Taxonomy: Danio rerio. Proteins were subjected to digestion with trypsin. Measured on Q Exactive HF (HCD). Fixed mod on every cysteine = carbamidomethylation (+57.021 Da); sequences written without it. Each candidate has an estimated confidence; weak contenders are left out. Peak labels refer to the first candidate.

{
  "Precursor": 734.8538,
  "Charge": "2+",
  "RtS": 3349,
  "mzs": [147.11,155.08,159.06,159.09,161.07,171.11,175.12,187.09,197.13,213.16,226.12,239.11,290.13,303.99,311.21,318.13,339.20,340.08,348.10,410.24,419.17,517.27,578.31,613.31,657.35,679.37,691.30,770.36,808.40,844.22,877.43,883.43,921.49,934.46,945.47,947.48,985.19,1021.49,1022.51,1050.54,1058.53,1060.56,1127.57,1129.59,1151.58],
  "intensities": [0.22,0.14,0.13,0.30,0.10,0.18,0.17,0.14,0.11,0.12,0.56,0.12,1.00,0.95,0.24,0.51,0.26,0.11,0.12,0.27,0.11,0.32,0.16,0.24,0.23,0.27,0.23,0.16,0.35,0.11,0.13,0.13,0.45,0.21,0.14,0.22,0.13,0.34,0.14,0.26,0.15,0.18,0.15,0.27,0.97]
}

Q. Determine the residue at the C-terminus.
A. Lysine, symbol K.

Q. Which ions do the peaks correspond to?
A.
y1: 147.11
immonium W: 159.09
a2: 290.13
b2: 318.13
b3: 419.17
y5: 578.31
y6: 679.37
y7: 808.40
y8: 921.49
y9: 1050.54
y10: 1151.58

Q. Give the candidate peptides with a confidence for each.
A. MWTELETTTQTK (prob. 99%)

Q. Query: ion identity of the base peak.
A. m/z 290.13: a2, the first 2 residues (MW), charge 1+, minus CO.

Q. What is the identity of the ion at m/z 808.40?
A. m/z 808.40: y7, the last 7 residues (ETTTQTK), charge 1+.